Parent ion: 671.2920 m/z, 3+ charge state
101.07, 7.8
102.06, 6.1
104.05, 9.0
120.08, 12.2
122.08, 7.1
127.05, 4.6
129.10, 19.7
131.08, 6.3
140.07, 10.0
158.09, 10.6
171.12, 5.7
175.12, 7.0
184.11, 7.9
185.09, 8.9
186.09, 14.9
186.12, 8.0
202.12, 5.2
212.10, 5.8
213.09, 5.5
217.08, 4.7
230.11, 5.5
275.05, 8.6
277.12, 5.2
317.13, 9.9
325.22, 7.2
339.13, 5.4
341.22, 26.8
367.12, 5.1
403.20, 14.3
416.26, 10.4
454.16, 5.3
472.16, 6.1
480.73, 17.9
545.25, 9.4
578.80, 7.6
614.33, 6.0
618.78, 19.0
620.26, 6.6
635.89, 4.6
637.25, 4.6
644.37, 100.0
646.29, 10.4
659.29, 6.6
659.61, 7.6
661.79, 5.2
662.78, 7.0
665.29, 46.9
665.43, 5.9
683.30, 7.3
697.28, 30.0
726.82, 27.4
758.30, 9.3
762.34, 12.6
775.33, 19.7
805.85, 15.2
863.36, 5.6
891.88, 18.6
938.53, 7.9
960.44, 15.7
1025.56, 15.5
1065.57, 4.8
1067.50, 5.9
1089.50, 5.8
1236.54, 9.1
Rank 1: QTGDSASEFEGKENEGGNR
ID confidence: 99%
Chemical formula: C79H122N26O36 | Error: +1.3 ppm | Explained intensity: 47% | Bonds covered: 13 of 18 | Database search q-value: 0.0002 | Precursor neutral mass: 2010.854 Da | Order taken from the database: Q1-T2, G11-K12, N14-E15, G16-N18
Peak assignments:
- a1+, 101.07
- Imm-E, 102.06
- Imm-F, 120.08
- y1-NH3+, 158.09
- y1+, 175.12
- int. GK, 186.12
- a2+, 202.12
- b2-H2O+, 212.10
- b2-NH3+, 213.09
- int. SE, 217.08
- b2+, 230.11
- int. EF, 277.12
- y4+, 403.20
- b5-NH3+, 472.16
- y9++, 480.73
- y10++, 545.25
- y11++, 618.78
- y6+, 646.29
- p-H2O+++, 665.29
- y12++, 683.30
- y13++, 726.82
- b8-H2O+, 758.30
- y14++, 762.34
- y7+, 775.33
- y15++, 805.85
- y16++, 863.36
- y17++, 891.88
- y9+, 960.44
- y10+, 1089.50
- y11+, 1236.54
Probable co-eluting peptide: NAMSGSEPVKPPK, charge 2, m/z 671.35; its peaks: b2+ 186.09, b3+ 317.13, y3+ 341.22, y9+ 938.53, y10+ 1025.56

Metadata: The sample was taken from Marchantia polymorpha. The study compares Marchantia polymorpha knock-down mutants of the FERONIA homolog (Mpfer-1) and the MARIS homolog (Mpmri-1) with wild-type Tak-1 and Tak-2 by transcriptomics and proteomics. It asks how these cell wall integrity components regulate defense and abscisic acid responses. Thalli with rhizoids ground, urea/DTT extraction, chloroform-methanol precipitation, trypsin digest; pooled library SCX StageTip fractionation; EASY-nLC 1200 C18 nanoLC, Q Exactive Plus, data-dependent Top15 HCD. The sample: run type: fraction series; material: thallus with rhizoids; pooled conditions: Tak-1, Tak-2, Mpfer-1, Mpmri-1; extract: strong cation exchange fractionation; fraction: SCX fraction 6. Proteins were proteolysed with trypsin. Mass spectrometer: Q Exactive Plus. Fragmentation method: HCD.